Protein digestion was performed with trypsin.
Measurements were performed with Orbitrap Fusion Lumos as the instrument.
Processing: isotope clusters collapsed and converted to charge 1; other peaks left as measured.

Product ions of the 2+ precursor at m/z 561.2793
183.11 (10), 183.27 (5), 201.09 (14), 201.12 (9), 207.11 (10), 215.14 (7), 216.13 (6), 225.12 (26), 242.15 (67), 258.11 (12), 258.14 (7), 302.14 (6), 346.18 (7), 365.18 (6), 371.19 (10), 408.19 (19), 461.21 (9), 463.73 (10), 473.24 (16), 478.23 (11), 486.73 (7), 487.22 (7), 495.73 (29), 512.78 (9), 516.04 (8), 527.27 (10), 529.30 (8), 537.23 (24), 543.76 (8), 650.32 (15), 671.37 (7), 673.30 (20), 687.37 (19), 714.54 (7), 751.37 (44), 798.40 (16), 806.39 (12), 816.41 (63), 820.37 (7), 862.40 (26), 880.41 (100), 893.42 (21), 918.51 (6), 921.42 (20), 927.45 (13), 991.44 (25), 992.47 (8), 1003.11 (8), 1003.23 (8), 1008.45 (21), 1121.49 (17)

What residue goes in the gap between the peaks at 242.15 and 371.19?
The separation is 129.04, consistent with glutamate (E) at residue mass 129.04.

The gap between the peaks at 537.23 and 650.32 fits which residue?
Between the peaks lies a gap of 113.09, matching leucine or isoleucine (L/I), for which the residue mass is 113.08.

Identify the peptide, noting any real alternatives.
LQETLENM[+15.9949]K, near certain

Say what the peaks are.
y7+ 880.41 | b2+ 242.15 | y7-CH4SO+ 816.41 | y6+ 751.37 | y8-H2O++ 495.73 | b2-NH3+ 225.12 | y7-H2O+ 862.40 | y8-NH3+ 991.44 | y4+ 537.23 | y6-CH4SO+ 687.37 | y3+ 408.19 | y4-CH4SO+ 473.24 | y5+ 650.32 | internal-QE 258.11 | b3+ 371.19 | internal-TL 215.14

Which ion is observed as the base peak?
The annotation at m/z 880.41 is y7+, which stands for the last 7 residues (ETLENMK), charge 1+.

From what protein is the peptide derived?
Myosin-2 (MYO2, P19524), residues 981 to 989.

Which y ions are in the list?
y3, y4, y5, y6 and y7.

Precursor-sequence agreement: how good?
With a calculated m/z of 561.2790, the error comes to +0.6 ppm.